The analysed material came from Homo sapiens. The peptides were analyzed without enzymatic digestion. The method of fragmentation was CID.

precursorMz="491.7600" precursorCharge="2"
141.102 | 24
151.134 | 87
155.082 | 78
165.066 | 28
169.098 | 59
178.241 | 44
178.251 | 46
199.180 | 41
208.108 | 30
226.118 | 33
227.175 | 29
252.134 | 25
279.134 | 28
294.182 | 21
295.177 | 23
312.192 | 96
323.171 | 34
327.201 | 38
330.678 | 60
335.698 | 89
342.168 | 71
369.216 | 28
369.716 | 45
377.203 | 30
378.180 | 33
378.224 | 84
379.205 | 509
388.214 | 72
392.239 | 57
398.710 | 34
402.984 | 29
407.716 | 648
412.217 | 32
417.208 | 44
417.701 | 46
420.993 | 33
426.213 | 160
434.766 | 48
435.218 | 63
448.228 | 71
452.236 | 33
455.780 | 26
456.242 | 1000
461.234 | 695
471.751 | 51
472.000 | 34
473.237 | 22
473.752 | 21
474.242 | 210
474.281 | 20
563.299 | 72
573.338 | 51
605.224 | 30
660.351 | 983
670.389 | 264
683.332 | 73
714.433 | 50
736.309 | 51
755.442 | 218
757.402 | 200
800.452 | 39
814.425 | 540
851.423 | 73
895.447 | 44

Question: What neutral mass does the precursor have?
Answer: Take the m/z, subtract 1.00728, multiply what remains by 2, and you get 981.505 Da.

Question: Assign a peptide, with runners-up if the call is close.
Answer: APGPPGRSML
How sure: 99%

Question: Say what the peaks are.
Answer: 141.102 a(2); 155.082 internal-PG; 169.098 b(2); 208.108 b(3)-H2O; 226.118 b(3); 252.134 internal-PGP; 295.177 a(4); 323.171 b(4); 330.678 y(6)^2+; 379.205 y(7)^2+; 398.710 y(8)-H2O^2+; 407.716 y(8)^2+; 417.208 b(9)-H2O^2+; 417.701 b(9)-NH3^2+; 426.213 b(9)^2+; 456.242 y(9)^2+; 563.299 y(5); 660.351 y(6); 757.402 y(7); 814.425 y(8); 851.423 b(9)

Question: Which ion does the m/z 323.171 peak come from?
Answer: The signal at m/z 323.171 is annotated b(4): the first 4 residues (APGP), charge 1+.